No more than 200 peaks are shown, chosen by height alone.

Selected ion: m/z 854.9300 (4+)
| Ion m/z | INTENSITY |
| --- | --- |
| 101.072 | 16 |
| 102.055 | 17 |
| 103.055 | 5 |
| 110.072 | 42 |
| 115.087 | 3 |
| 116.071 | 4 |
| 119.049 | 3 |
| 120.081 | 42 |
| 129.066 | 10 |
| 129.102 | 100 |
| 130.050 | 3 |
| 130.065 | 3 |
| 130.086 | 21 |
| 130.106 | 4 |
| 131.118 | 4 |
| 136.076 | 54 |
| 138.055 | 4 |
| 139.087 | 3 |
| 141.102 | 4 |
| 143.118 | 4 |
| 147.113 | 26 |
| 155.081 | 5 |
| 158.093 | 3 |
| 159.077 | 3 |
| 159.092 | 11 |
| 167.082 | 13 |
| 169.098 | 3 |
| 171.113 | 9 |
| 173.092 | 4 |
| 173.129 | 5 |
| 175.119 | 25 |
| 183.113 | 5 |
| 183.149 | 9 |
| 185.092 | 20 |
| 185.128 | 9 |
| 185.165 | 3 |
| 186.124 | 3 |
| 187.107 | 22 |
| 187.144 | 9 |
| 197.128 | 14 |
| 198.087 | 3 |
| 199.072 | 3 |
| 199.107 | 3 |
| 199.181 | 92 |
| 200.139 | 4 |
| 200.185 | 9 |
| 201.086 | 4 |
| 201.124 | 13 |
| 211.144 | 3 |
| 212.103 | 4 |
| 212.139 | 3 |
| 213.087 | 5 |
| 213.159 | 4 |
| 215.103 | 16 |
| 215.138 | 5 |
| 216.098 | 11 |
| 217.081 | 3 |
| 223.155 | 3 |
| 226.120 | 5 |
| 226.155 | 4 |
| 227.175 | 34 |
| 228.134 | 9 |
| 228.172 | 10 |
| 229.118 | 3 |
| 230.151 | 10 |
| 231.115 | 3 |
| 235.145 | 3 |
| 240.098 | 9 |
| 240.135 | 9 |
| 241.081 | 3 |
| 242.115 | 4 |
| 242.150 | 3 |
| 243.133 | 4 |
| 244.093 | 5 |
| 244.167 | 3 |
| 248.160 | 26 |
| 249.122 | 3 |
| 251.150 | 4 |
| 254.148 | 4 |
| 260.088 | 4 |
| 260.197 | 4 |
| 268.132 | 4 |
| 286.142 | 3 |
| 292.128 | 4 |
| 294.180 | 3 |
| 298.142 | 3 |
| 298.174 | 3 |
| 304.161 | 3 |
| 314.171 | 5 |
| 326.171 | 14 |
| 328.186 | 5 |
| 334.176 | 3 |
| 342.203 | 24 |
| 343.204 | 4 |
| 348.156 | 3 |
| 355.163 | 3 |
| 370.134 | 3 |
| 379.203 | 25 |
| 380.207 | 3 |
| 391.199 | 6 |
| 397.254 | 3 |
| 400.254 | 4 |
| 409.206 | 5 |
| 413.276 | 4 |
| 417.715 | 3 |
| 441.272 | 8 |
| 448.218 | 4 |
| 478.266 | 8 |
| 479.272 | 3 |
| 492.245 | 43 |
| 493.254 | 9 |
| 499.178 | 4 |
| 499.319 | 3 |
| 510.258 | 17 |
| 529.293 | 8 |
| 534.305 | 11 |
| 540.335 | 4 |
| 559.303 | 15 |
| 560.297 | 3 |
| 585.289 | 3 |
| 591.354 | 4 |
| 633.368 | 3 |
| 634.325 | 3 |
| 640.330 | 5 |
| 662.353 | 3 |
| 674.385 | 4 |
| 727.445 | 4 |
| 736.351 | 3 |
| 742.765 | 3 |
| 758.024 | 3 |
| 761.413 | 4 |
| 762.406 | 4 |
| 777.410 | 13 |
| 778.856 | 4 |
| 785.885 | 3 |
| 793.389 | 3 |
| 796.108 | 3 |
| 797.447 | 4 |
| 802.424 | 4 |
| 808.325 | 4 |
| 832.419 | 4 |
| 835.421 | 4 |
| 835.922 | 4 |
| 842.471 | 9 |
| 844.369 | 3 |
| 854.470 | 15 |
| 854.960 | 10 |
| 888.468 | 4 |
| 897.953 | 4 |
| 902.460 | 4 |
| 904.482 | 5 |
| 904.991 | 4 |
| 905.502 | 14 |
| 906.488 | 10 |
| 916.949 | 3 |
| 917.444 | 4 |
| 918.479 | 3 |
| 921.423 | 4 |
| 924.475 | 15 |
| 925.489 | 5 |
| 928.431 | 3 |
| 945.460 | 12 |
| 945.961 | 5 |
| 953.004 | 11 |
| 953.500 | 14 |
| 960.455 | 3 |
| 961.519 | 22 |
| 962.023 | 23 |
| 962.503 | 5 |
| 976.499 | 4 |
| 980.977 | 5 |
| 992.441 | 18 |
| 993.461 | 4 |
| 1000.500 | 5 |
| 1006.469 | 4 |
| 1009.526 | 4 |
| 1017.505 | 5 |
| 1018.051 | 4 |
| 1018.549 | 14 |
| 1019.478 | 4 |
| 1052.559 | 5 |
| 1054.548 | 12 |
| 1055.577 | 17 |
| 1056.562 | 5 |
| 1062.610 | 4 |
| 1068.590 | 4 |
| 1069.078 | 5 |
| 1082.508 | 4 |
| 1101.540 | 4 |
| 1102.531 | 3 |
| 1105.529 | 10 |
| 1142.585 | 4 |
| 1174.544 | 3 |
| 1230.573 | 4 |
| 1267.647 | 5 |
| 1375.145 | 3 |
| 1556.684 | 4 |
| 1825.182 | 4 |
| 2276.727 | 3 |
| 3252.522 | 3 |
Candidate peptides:
  IIDVVKTGIEQ[Deamidated]GSDAGYLC[Carbamidomethyl]ESQKFGELVMTK: moderate
  IIDVVKTGIEQGSDAGYLC[Carbamidomethyl]ESQKFGELVMTK at M+1: very low
A deamidated peptide is hard to tell from a heavier isotope of the unmodified one.
From protein: Trifunctional enzyme subunit alpha, mitochondrial (HADHA, P40939)
Residues: 304-334
Species: Homo sapiens
Neutral mass: 3415.691 Da
What each peak is (best match): 147.11 y1 | 248.16 y2 | 379.20 y3 | 478.27 y4 | 591.35 y5 | 777.41 y7 | 924.48 y8 | 835.42 y14^2 | 916.95 y15^2 | 945.46 y16^2 | 980.98 y17^2 | 1375.15 y25^2 | 227.18 b2 | 342.20 b3 | 441.27 b4 | 540.34 b5 | 129.10 y1-H2O | 130.09 y1-NH3 | 230.15 y2-H2O | 116.07 y2-NH3^2 | 906.49 y8-H2O | 1230.57 y22-H2O^2 | 662.35 b13-H2O^2 | 1174.54 b22-NH3^2 | 199.18 a2 | 413.28 a4 | 244.09 internal DAG | 260.09 internal GSD | 292.13 internal AGY | 314.17 internal DVV | 328.19 internal IDV | 334.18 internal GYL | 400.25 internal KTGI | 101.07 imm Q | 102.06 imm E | 120.08 imm F | 136.08 imm Y | 200.19 a2 M+1 | 343.20 b3 M+1 | 380.21 y3 M+1 | 479.27 y4 M+1 | 835.92 y14^2 M+1 | 917.44 y15^2 M+1 | 945.96 y16^2 M+1

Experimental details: Sample origin: Homo sapiens. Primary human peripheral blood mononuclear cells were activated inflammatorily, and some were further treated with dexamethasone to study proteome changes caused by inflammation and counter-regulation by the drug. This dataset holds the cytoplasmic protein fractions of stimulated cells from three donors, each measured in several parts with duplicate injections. The sample: material: peripheral blood mononuclear cells; treatment: inflammatory stimulation; extract: cytoplasmic protein fraction; method: Q Exactive, shotgun LC-MS/MS. The protein sample was treated with trypsin for digestion. The experiment used HCD for fragmentation.